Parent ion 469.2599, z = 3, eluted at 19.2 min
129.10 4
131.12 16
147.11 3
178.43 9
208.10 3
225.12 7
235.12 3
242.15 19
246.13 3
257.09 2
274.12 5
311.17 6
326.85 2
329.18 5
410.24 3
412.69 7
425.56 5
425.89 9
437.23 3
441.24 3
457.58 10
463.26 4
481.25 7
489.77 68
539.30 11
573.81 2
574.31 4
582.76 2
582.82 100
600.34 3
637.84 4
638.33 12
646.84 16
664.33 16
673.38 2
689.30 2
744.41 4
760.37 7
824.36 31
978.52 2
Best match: LQSVPHASASRPR (0.99)
Modifications: none
Mass error: -0.5 ppm
Bonds covered: 7 of 12
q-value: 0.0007
Protein: Apolipoprotein L1 (APOL1, O14791)
Organism: Homo sapiens
Observed mass: 1404.758 Da
Termini: one end was not made by the enzyme
Order not shown by the fragments: S8-R13
Annotation: 225.12 b2-NH3, 235.12 internal-PH, 242.15 b2, 311.17 b3-H2O, 329.18 b3, 410.24 b4-H2O, 437.23 b9-H2O^2, 441.24 y8^2, 463.26 precursor-H2O^3, 481.25 y9-NH3^2, 489.77 y9^2, 539.30 y10^2, 573.81 y11-H2O^2, 574.31 y11-NH3^2, 582.82 y11^2, 637.84 y12-H2O^2, 638.33 y12-NH3^2, 646.84 y12^2, 673.38 y6, 744.41 y7, 978.52 y9

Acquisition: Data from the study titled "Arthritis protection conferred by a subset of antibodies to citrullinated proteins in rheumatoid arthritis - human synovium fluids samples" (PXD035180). The sample material stems from Homo sapiens. Conditions of this sample: material: synovial fluid, immunoprecipitated; clinical group: rheumatoid arthritis. Enzymatic digestion was performed using trypsin. Mass spectrometer: Orbitrap Fusion Lumos. Fragmentation method: HCD.